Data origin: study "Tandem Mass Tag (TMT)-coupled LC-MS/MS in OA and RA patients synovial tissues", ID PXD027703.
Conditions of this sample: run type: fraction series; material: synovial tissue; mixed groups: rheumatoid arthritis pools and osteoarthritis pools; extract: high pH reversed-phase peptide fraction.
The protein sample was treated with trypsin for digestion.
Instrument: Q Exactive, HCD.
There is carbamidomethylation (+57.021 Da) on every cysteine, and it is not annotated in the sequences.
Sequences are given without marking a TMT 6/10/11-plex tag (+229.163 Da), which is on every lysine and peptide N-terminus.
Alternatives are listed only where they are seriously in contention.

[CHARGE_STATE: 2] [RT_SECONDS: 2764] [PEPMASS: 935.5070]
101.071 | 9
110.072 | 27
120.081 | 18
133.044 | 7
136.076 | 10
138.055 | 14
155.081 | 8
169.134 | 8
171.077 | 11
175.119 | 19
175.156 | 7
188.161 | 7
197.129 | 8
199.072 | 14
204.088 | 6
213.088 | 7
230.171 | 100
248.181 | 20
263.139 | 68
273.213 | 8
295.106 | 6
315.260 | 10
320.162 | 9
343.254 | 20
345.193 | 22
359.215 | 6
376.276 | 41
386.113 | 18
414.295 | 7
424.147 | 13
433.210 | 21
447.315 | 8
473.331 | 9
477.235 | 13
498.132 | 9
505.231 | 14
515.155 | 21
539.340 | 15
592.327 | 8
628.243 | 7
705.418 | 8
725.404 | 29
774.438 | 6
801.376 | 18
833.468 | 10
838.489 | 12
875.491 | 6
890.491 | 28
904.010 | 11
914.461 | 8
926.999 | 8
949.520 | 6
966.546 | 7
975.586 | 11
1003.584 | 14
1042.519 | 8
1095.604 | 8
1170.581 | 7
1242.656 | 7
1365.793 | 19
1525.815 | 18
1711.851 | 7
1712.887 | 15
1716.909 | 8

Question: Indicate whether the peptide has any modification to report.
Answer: The answer is no.

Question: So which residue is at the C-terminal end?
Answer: R (arginine).

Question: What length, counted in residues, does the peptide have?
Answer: Its length is 14 residues.

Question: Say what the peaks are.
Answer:
ion	m/z
y1 +R	175.119
y12	1365.793
b1 +D	345.193
b2 +C	505.231
b5 +PAQ	801.376
b6 +L	914.461
b7 +Q	1042.519
b8 +Q	1170.581
b11 +LLE	1525.815
a2	477.235
precursor-17^2	926.999
imm. Q	101.071
imm. C(cam)	133.044
whole tag	230.171

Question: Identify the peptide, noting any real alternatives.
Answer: DCPAQLQQLLELGR (prob. 99%)

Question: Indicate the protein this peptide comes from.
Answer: Hereditary hemochromatosis protein (HFE, Q30201), residues 186 to 199.

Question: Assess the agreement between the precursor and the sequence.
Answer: The theoretical m/z is 935.5063, which gives an error of +0.7 ppm.